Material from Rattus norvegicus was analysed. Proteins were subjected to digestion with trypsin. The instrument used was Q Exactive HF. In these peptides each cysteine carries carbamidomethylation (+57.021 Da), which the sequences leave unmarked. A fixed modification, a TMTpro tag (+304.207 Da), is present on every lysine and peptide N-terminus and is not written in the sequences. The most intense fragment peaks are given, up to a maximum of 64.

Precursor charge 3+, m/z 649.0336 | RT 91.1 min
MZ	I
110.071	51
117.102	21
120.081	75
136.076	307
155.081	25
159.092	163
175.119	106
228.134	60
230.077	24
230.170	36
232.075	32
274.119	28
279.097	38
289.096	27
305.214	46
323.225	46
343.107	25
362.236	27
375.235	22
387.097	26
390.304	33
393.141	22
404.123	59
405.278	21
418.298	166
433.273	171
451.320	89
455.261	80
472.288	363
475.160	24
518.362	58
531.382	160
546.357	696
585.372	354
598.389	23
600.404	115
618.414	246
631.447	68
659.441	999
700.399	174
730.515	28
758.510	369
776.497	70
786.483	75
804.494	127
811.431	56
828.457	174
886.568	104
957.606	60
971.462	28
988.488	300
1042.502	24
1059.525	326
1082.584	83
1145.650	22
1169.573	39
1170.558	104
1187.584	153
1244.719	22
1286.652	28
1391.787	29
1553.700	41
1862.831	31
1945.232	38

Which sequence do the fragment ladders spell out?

With m/z 649.0336 and charge 3+, the precursor has a neutral mass of 1944.079 Da.

y ladder, read from the C-terminal end, beginning with water plus a proton (19.018):
y1 175.119: +156.101 = R
y3 375.235: +200.116 = a gap that fits L/I + S, or T + V (order open)
y4 472.288: +97.053 = P
y5 585.372: +113.084 = L/I
y6 700.399: +115.027 = D
y7 828.457: +128.058 = Q
y8 988.488: +160.031 = C(+57.02)
y9 1059.525: +71.037 = A
y10 1187.584: +128.059 = Q
y11 1286.652: +99.068 = V
End of the y ladder to MH+: 658.43 = a gap, left open

b series from the N-terminal end, starting value H+ (1.007):
b1 362.236: +361.229 = G with the terminal +304.21
b2 433.273: +71.037 = A
b3 546.357: +113.084 = L/I
b4 659.441: +113.084 = L/I
b5 758.510: +99.069 = V
b6 886.568: +128.058 = Q
b7 957.606: +71.038 = A

These steps get as far as GALLVQACQDLP[gap 200.116]R, leaving the gaps open. L stands for leucine or isoleucine, which have the same mass.

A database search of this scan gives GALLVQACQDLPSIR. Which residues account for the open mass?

Gap 200.116 -> SI (200.116)
Total: 1944.079 Da calculated, 1944.079 Da from the precursor.

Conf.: secure
Peak assignments:
659.441  b4
546.357  b3
758.510  b5
472.288  y4
585.372  y5
1059.525  y9
988.488  y8
700.399  y6
828.457  y7
433.273  b2
1187.584  y10
175.119  y1
886.568  b6
1170.558  y10-17
455.261  y4-17
631.447  a4
957.606  b7
228.134  y4-17(2+)
404.123  internal CQD
518.362  a3
811.431  y7-17
305.214  intact tag
1169.573  y10-18
232.075  internal AC
730.515  a5
1286.652  y11
971.462  y8-17
289.096  internal CQ
362.236  b1
1042.502  y9-17
475.160  internal ACQD
375.235  y3
405.278  a2